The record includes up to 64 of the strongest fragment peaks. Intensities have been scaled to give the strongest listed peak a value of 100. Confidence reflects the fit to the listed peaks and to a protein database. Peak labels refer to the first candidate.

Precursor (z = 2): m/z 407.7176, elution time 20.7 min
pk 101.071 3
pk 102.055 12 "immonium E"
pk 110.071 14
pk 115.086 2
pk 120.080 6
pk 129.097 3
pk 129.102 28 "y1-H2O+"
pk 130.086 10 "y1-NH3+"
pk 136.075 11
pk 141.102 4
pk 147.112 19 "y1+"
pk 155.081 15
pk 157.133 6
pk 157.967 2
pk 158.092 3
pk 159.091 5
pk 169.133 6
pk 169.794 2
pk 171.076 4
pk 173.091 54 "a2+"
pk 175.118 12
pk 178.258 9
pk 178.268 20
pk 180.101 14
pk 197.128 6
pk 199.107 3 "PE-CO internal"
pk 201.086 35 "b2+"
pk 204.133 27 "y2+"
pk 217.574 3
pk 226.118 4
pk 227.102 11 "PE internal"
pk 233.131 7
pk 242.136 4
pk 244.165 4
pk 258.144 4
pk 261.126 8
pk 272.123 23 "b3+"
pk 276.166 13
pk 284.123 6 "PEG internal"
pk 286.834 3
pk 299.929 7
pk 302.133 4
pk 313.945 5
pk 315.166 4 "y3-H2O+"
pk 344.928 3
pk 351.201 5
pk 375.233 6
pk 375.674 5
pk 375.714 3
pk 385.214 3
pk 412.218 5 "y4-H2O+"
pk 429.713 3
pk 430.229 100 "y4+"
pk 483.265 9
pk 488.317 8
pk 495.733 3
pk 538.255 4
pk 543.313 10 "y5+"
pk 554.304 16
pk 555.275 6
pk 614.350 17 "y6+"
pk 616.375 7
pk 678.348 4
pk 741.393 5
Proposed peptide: AEAIPEGK
Estimated probability: 99%
Also possible: n/a
Mods: none
Chemical formula: C35H59N9O13
Calculated mass: 813.4232 Da
Precursor error: -3.2 ppm
Intensity explained: 55%
Protein: G protein regulated inducer of neurite outgrowth 1 (GPRIN1, A0A096NAL5)
Residues: 597-604
Precursor neutral mass: 813.421 Da
Residues whose order the peaks leave open: A1-E2, P5-E6

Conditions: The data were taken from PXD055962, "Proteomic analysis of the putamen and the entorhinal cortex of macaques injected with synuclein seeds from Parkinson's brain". Baboons were injected in the striatum with small or large alpha-synuclein proteopathic seeds purified from Parkinson's disease brains to study prion-like spreading in primates. Proteomics of the putamen (local) and entorhinal cortex (distant) was performed to assess temporal and spatial responses to seed injection. Experimental condition: organism: Papio (baboon). Proteolysis was carried out with trypsin. Instrument used: Orbitrap Fusion Lumos. Fragmentation used: HCD.